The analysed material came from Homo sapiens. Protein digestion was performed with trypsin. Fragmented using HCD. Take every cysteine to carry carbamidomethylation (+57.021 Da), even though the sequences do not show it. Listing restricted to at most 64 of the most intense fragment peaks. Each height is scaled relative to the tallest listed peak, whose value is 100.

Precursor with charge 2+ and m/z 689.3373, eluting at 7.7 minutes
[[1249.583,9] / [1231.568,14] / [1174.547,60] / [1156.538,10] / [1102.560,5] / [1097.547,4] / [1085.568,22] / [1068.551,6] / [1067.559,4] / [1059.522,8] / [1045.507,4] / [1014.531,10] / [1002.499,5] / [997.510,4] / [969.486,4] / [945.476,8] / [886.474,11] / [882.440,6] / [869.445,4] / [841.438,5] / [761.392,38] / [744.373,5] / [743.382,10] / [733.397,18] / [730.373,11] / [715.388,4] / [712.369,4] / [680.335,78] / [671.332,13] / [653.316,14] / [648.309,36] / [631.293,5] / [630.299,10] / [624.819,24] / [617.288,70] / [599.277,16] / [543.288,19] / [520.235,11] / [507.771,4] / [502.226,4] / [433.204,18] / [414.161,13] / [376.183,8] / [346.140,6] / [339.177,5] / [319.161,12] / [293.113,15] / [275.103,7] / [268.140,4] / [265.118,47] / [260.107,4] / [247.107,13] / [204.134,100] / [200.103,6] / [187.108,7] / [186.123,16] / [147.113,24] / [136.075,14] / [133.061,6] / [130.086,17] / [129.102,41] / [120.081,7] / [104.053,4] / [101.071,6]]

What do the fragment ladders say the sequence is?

The precursor ion (m/z 689.3373, charge 2+) has a neutral mass of 1376.660 Da.

With water plus a proton (19.018) as the starting point, the y ladder from the C-terminus reads:
y1 147.113: +128.095 = K
y2 204.134: +57.021 = G
y3 319.161: +115.027 = D
y4 376.183: +57.022 = G
y5 433.204: +57.021 = G
y6 520.235: +87.031 = S
y7 617.288: +97.053 = P
y8 730.373: +113.085 = L/I
y9 886.474: +156.101 = R
y10 1014.531: +128.057 = Q
y11 1085.568: +71.037 = A
Intact peptide (MH+) less the final y ion: 292.10 = a gap that could be E + Y

b fragments, read from the N-terminus, starting with one proton (1.007):
b2 293.113: +292.106 = a gap that could be E + Y
b(n) 648.309: +355.196 = a gap, not read here
b(n) 761.392: +113.083 = L/I
b(n) 945.476: +184.084 = a gap that could be P + S
b(n) 1002.499: +57.023 = G
b(n) 1059.522: +57.023 = G
b(n) 1174.547: +115.025 = D
b(n) 1231.568: +57.021 = G
From the last b ion to the whole peptide (MH+ - H2O): 128.09 = K

Together the steps give (292.106 Da)AQRLPSGGDGK, with each open stretch written as its mass. Mass does not tell L from I, so L stands for either.

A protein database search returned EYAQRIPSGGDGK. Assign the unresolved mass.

EY accounts for the 292.106 gap (calc. 292.106).
Total: 1376.668 Da calculated, 1376.660 Da from the precursor.

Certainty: strong, 90%
Peak identities:
y1+: 147.113
y2+: 204.134
y3+: 319.161
y4+: 376.183
y5+: 433.204
y6+: 520.235
y7+: 617.288
y8+: 730.373
y9+: 886.474
y10+: 1014.531
y10++: 507.771
y11+: 1085.568
y11++: 543.288
y12++: 624.819
b2+: 293.113
b5+: 648.309
b6+: 761.392
b8+: 945.476
b9+: 1002.499
b10+: 1059.522
b11+: 1174.547
b12+: 1231.568
y1-H2O+: 129.102
y1-NH3+: 130.086
y2-H2O+: 186.123
y2-NH3+: 187.108
y6-H2O+: 502.226
y7-H2O+: 599.277
y9-NH3+: 869.445
y10-NH3+: 997.510
y11-H2O+: 1067.559
y11-NH3+: 1068.551
b2-H2O+: 275.103
b3-H2O+: 346.140
b5-H2O+: 630.299
b6-H2O+: 743.382
b6-NH3+: 744.373
b11-H2O+: 1156.538
a2+: 265.118
a6+: 733.397
parent-H2O++: 680.335
int(AQ): 200.103
int(PSGGD): 414.161
imm(Q): 101.071
imm(Y): 136.075